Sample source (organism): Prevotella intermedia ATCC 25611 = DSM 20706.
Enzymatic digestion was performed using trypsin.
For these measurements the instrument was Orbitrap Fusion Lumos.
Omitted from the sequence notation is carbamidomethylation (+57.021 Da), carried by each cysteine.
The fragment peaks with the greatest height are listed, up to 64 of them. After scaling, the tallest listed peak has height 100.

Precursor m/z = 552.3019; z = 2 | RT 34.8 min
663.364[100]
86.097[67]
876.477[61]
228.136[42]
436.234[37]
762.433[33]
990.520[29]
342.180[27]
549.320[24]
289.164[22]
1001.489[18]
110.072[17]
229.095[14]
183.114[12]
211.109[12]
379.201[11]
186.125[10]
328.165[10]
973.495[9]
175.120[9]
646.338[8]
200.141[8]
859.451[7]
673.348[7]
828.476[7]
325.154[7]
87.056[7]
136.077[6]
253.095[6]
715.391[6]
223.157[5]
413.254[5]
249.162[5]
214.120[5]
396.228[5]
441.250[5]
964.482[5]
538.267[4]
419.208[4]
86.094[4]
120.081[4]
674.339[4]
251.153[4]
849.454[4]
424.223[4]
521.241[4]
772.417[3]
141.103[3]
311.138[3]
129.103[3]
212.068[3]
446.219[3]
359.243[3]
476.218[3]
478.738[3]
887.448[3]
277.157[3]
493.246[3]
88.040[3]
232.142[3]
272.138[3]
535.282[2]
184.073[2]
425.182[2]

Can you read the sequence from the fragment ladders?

Precursor (2+) at m/z 552.3019: neutral mass 1102.589 Da.

y ladder (C-terminus first), start = water + proton (19.018):
y1 175.120: +156.102 = R
y2 232.142: +57.022 = G
y3 289.164: +57.022 = G
y4 436.234: +147.070 = F
y5 549.320: +113.086 = L/I
y6 663.364: +114.044 = N
y7 762.433: +99.069 = V
y8 876.477: +114.044 = N
y9 990.520: +114.043 = N
Last y ion to MH+: 113.08 = L/I

Stepping through the b ions from the N-terminus, beginning from a proton (1.007):
b2 228.136: +227.129 = perhaps A + R, or L/I + N, or Q + V (order unknown)
b3 342.180: +114.044 = N
b4 441.250: +99.070 = V

Record: peptide INNVNLFGGR, matched; mass 1102.588 Da, calculated. The mass differences alone cannot distinguish L from I.

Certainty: 99%
Explained peaks: 86.097 -> Imm-L/I | 87.056 -> Imm-N | 120.081 -> Imm-F | 175.120 -> y1 | 186.125 -> NV-CO internal | 200.141 -> a2 | 211.109 -> b2-NH3 | 214.120 -> NV internal | 228.136 -> b2 | 229.095 -> NN internal | 232.142 -> y2 | 272.138 -> y3-NH3 | 289.164 -> y3 | 325.154 -> b3-NH3 | 328.165 -> NNV internal | 342.180 -> b3 | 413.254 -> a4 | 419.208 -> y4-NH3 | 424.223 -> b4-NH3 | 436.234 -> y4 | 441.250 -> b4 | 538.267 -> b5-NH3 | 549.320 -> y5 | 646.338 -> y6-NH3 | 663.364 -> y6 | 762.433 -> y7 | 859.451 -> y8-NH3 | 876.477 -> y8 | 973.495 -> y9-NH3 | 990.520 -> y9